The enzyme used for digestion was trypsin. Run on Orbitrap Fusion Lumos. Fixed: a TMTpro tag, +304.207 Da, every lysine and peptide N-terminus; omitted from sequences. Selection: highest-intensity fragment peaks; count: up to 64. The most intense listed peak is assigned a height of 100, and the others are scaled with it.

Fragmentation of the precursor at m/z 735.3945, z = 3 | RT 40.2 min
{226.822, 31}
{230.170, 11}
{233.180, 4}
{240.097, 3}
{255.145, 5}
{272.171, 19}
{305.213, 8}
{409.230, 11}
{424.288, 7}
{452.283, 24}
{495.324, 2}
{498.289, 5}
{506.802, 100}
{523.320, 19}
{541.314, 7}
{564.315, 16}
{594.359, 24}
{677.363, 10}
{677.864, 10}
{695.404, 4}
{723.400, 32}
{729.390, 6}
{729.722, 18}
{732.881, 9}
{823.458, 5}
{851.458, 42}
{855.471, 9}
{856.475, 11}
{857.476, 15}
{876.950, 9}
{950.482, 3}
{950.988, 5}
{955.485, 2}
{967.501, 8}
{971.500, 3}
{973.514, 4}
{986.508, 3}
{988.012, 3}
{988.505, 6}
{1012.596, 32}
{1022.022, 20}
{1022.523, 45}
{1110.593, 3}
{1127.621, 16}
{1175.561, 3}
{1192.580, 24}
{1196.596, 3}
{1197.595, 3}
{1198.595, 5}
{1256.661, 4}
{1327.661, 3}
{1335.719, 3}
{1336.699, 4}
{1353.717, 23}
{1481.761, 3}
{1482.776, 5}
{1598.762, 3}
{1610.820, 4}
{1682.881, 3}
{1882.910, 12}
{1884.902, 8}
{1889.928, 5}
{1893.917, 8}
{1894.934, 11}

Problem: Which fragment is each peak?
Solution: {"y2-NH3": 255.145, "y2": 272.171, "intact tag": 305.213, "y3": 409.230, "a1": 424.288, "b1": 452.283, "a2": 495.324, "y6-NH3++": 498.289, "y6++": 506.802, "b2": 523.320, "y7++": 564.315, "b3": 594.359, "y9++": 677.363, "y9++ isotope": 677.864, "a4": 695.404, "b4": 723.400, "precursor-H2O+++": 729.390, "precursor-NH3+++": 729.722, "y10-NH3++": 732.881, "a5": 823.458, "b5": 851.458, "y13++": 876.950, "y6": 1012.596, "y7-NH3": 1110.593, "y7": 1127.621, "b8-NH3": 1175.561, "b8": 1192.580, "y8": 1256.661, "y9-H2O": 1335.719, "y9-NH3": 1336.699, "y9": 1353.717, "y11": 1610.820}

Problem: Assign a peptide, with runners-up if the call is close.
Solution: FAAEQPEN(+0.98)GKNHPR
Estimated confidence: 99%

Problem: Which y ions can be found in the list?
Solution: y2, y3, y6, y7, y8, y9, y11 and y13.

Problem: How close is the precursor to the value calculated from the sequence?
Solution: Calculation gives m/z 735.3950, hence an error of -0.7 ppm.

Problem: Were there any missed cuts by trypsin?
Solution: Missed sites: 1, after K10.

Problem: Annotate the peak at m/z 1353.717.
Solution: At m/z 1353.717: y9, corresponding to the last 9 residues (PENGKNHPR), charge 1+.